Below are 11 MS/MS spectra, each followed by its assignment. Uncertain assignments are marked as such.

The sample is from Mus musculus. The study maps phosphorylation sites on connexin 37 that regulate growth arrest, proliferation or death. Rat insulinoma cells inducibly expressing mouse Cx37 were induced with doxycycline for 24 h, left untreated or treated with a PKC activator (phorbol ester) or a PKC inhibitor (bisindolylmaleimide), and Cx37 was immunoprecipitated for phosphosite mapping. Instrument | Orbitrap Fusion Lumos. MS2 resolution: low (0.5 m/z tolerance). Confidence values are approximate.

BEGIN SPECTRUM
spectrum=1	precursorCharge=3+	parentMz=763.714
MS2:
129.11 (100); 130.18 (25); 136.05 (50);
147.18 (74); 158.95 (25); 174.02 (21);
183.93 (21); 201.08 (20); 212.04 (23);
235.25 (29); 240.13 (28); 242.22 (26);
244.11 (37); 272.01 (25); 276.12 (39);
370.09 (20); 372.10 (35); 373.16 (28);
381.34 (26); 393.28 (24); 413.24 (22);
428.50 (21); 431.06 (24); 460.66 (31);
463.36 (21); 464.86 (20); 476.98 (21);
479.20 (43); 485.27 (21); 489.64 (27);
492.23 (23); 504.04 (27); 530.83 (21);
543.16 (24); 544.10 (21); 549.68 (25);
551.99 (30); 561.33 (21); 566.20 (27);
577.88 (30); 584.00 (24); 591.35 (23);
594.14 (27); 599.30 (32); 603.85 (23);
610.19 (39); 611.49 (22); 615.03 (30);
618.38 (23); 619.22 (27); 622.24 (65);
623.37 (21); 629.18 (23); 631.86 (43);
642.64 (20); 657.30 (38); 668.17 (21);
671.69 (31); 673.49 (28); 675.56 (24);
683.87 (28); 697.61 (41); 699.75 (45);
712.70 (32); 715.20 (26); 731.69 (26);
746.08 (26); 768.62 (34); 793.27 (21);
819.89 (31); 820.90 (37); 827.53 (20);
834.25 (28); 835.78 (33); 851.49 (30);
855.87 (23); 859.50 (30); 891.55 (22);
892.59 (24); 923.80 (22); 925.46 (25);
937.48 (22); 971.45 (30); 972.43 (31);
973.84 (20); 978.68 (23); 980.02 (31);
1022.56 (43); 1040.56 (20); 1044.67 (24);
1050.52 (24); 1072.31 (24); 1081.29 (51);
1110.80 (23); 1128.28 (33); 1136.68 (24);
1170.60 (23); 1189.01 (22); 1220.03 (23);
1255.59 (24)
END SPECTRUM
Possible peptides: not identified

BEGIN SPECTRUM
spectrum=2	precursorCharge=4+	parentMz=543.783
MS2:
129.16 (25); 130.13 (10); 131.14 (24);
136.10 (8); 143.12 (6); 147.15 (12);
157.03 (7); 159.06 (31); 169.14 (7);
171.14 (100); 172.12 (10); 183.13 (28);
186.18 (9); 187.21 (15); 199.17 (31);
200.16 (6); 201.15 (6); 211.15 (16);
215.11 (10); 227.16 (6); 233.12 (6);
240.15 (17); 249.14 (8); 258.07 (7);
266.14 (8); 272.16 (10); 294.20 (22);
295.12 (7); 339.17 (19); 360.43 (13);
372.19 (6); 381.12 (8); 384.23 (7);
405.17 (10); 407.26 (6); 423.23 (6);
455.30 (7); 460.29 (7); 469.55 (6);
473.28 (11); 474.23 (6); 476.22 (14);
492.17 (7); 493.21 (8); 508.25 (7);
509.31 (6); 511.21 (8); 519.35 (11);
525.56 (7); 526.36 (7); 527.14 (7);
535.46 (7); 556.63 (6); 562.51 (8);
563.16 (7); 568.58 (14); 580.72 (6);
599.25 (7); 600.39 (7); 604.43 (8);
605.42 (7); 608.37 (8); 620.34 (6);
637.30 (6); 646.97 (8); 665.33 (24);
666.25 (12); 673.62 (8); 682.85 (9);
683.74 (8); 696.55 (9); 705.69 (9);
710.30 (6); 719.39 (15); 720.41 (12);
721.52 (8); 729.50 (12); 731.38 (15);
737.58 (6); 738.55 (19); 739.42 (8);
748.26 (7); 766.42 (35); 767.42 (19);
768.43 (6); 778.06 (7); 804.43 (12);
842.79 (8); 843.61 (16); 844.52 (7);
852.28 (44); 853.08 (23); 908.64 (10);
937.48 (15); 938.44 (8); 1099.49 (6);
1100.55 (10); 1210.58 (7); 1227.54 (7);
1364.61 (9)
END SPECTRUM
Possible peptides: no reliable match

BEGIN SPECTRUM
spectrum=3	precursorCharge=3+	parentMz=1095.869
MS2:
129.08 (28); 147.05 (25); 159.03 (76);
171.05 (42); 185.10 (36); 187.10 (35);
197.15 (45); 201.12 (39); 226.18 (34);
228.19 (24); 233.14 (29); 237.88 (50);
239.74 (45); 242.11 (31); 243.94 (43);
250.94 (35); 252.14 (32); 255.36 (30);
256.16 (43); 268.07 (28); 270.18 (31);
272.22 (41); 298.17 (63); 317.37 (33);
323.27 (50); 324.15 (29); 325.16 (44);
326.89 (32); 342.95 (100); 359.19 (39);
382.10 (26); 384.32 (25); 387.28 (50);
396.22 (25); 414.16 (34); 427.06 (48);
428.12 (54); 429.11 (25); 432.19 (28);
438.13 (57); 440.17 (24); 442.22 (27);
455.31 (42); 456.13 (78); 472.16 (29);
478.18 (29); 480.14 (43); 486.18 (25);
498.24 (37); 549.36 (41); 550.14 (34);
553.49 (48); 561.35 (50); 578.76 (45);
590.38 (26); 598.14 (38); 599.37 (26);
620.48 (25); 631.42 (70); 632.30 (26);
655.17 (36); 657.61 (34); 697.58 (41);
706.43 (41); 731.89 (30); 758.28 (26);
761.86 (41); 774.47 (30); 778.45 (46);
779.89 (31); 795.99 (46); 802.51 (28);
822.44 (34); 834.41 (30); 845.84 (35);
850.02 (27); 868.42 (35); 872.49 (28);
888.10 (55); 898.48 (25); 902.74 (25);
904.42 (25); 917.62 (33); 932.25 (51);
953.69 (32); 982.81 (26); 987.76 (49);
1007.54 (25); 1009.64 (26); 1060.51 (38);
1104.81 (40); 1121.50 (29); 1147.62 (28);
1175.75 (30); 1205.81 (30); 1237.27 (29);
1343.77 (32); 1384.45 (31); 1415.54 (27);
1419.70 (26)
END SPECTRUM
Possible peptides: unknown

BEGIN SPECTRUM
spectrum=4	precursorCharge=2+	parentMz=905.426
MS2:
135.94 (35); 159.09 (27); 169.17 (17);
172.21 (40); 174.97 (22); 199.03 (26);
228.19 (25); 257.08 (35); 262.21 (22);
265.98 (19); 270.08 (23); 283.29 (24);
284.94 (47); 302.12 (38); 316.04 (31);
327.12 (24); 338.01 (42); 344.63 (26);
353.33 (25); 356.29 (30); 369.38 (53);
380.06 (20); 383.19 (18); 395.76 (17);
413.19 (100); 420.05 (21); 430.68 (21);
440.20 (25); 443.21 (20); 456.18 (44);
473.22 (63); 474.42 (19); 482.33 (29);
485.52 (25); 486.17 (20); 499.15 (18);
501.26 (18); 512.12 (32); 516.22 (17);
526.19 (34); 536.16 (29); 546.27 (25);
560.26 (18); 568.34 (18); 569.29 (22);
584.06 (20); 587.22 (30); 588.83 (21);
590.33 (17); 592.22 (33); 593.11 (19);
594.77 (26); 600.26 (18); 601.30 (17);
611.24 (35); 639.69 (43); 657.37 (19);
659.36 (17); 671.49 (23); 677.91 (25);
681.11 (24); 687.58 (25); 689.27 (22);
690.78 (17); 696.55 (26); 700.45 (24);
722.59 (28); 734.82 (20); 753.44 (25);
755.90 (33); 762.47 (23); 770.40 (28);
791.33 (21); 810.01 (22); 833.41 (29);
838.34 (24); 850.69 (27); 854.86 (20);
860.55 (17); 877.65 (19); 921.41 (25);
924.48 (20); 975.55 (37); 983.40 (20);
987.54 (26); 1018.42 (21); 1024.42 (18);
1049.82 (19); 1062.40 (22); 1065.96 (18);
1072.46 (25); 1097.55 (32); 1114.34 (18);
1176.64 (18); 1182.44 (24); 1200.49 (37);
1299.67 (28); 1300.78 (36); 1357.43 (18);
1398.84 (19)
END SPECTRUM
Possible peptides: unassigned

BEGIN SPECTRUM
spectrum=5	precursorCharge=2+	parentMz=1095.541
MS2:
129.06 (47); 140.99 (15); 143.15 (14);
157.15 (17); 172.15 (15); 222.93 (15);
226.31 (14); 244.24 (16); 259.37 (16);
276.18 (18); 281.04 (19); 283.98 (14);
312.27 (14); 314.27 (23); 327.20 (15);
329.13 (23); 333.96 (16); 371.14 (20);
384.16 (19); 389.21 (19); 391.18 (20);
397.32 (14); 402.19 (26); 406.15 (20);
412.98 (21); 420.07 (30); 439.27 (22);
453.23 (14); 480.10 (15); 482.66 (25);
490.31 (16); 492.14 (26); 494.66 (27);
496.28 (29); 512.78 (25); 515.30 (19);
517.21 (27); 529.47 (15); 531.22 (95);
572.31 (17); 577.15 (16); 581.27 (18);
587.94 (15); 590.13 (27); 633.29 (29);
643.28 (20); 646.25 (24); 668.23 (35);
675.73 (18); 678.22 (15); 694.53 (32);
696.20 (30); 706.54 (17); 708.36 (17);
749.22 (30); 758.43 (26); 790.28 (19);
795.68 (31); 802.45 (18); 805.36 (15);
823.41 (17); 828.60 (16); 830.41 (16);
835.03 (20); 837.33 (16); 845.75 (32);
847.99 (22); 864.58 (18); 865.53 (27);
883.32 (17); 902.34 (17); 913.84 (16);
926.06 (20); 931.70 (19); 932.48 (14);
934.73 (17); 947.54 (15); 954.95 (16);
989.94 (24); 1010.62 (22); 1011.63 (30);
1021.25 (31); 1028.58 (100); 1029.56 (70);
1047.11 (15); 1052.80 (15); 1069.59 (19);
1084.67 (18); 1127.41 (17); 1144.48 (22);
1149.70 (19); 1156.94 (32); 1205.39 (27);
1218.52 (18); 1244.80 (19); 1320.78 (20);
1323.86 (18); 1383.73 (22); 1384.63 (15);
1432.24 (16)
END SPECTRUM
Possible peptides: unassigned

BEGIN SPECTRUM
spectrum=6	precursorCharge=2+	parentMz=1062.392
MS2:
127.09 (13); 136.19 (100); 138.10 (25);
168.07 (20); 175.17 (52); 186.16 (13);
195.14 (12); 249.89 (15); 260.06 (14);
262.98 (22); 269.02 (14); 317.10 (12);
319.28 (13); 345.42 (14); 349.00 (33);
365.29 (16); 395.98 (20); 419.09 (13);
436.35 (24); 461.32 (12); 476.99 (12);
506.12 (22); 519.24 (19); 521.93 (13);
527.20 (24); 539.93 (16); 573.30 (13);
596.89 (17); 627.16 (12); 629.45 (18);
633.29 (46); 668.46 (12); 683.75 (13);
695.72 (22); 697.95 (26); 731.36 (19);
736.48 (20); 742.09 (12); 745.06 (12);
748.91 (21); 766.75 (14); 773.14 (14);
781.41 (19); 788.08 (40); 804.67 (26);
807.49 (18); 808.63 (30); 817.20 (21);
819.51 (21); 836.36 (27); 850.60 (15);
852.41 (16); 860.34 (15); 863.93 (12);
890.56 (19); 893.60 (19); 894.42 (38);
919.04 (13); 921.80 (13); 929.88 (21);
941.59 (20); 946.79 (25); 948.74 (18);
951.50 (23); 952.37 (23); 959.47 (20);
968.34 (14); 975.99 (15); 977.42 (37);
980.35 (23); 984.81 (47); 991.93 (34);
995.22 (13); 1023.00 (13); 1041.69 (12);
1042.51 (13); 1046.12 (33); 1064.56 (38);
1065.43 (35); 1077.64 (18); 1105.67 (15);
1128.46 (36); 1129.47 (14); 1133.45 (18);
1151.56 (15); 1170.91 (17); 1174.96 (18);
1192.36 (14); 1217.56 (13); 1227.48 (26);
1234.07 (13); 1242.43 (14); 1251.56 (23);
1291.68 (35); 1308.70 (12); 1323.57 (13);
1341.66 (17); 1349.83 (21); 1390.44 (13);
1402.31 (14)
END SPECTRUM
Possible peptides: unassigned

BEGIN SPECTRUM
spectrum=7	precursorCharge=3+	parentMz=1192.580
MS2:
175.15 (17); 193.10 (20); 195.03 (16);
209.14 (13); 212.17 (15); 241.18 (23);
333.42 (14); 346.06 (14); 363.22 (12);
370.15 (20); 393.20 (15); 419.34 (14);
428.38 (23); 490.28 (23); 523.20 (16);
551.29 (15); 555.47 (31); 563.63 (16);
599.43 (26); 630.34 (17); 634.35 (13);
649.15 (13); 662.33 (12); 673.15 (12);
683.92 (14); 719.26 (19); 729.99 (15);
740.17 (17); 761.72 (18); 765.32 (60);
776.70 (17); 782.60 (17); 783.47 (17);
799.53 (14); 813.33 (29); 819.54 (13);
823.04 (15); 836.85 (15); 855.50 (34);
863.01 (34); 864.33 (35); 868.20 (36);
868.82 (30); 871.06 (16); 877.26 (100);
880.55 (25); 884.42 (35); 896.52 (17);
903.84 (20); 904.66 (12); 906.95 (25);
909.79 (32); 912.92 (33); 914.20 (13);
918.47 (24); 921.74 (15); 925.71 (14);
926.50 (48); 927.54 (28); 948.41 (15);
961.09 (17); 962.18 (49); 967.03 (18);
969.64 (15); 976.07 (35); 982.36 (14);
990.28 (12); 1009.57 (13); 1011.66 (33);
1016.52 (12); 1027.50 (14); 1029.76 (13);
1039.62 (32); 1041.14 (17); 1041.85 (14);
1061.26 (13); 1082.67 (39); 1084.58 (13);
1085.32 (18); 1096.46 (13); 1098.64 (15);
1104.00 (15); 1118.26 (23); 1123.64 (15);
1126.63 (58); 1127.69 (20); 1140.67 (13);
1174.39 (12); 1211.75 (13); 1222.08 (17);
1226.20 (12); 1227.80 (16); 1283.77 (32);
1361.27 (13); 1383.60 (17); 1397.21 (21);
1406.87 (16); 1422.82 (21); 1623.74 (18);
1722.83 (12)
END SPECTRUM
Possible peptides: unassigned

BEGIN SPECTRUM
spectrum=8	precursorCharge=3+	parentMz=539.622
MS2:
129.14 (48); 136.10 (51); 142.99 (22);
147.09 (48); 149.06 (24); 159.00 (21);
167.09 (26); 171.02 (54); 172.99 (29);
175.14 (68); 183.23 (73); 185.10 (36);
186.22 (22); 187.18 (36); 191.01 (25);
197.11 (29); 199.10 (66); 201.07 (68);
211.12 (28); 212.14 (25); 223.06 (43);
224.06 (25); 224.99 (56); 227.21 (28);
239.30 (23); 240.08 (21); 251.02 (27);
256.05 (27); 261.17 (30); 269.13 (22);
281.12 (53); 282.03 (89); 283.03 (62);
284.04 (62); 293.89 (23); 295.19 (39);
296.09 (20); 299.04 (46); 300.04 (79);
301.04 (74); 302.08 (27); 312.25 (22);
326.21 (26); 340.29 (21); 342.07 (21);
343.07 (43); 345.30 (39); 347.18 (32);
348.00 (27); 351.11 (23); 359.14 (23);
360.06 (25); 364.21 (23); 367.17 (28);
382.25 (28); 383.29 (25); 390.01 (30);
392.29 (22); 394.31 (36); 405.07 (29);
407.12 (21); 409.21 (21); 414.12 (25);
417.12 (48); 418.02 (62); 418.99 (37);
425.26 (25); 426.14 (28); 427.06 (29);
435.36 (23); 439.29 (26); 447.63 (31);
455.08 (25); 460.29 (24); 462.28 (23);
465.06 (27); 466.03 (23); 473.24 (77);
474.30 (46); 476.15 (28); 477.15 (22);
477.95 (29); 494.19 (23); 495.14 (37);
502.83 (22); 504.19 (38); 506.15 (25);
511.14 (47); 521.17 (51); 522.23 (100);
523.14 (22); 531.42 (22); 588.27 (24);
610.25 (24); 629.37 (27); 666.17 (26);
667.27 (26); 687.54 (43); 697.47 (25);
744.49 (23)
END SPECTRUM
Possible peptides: no peptide assigned

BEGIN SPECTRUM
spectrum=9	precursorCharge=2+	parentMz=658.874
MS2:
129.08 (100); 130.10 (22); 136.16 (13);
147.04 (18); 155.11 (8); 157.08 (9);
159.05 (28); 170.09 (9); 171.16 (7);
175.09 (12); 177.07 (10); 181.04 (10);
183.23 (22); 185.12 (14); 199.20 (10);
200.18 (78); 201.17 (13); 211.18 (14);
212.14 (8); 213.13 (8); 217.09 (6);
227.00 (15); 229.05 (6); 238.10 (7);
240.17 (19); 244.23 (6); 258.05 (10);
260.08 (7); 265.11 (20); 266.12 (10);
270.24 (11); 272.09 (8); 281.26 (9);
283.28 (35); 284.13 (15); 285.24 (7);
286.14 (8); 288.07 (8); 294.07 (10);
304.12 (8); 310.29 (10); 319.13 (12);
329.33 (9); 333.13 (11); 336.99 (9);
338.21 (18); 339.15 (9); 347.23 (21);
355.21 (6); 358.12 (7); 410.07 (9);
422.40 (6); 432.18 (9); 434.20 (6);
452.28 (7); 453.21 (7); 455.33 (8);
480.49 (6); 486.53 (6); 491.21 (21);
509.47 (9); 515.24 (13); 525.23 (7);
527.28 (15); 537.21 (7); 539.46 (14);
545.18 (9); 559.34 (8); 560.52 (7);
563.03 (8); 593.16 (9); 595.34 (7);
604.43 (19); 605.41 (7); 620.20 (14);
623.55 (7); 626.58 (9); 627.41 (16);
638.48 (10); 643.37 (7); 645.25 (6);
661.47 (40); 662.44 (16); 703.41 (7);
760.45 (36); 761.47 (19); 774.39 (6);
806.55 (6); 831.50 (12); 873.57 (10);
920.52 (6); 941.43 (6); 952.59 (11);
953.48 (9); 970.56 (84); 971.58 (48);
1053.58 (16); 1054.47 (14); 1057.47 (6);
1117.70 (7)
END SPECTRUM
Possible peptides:
  AKM(+15.99)PLVGLGTWK (prob. 0.50)
  AKM(+15.99)PIVGLGTWK (prob. 0.50)
Interpreted peaks for the first candidate: 147.04 -> y1 +K, 333.13 -> y2 +W, 434.20 -> y3 +T, 491.21 -> y4 +G, 604.43 -> y5 +L, 661.47 -> y6 +G, 760.45 -> y7 +V, 873.57 -> y8 +L, 970.56 -> y9 +P, 1117.70 -> y10 +M(+15.99), 559.34 -> y10++, 623.55 -> y11++ +K, 200.18 -> b2 +AK, 347.23 -> b3 +M(+15.99), 129.08 -> y1-H2O, 643.37 -> y6-H2O, 952.59 -> y9-H2O, 183.23 -> b2-NH3, 638.48 -> b6-H2O, 319.13 -> a3, 159.05 -> imm. W, 605.41 -> y5 13C, 662.44 -> y6 13C, 761.47 -> y7 13C, 971.58 -> y9 13C

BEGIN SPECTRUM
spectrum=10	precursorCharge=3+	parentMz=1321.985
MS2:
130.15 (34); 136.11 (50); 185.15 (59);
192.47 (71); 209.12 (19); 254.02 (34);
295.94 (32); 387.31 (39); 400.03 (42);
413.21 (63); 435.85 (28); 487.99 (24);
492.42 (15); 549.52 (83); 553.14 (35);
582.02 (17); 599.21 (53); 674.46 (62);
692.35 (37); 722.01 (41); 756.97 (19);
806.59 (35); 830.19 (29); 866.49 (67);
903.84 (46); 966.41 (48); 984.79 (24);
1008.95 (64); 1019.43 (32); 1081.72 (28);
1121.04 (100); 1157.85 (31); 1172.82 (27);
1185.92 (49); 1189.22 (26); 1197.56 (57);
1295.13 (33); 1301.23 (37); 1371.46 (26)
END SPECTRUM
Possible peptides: unknown

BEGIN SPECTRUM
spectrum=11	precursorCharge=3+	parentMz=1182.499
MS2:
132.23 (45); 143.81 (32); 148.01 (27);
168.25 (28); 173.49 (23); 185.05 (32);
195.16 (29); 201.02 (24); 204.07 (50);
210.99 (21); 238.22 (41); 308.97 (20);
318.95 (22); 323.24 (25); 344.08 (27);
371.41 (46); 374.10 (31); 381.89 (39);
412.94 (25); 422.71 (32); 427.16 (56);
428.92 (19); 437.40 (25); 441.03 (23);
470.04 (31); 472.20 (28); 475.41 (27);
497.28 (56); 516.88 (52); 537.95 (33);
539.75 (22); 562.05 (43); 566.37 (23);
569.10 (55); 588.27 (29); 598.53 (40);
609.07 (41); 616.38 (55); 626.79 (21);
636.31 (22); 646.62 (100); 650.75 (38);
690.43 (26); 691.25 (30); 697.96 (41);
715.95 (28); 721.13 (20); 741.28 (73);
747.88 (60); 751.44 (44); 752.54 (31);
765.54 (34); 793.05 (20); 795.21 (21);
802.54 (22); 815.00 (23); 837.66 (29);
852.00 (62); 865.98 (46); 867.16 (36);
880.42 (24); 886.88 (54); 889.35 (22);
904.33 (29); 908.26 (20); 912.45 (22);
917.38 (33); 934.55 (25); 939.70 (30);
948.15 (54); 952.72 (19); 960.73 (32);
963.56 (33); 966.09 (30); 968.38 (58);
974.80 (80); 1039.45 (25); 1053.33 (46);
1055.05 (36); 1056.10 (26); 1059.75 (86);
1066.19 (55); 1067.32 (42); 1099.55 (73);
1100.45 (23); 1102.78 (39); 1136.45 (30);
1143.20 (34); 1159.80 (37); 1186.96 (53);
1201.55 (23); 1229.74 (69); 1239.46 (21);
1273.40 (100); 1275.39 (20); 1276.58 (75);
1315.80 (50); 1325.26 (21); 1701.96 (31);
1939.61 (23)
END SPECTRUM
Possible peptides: no peptide assigned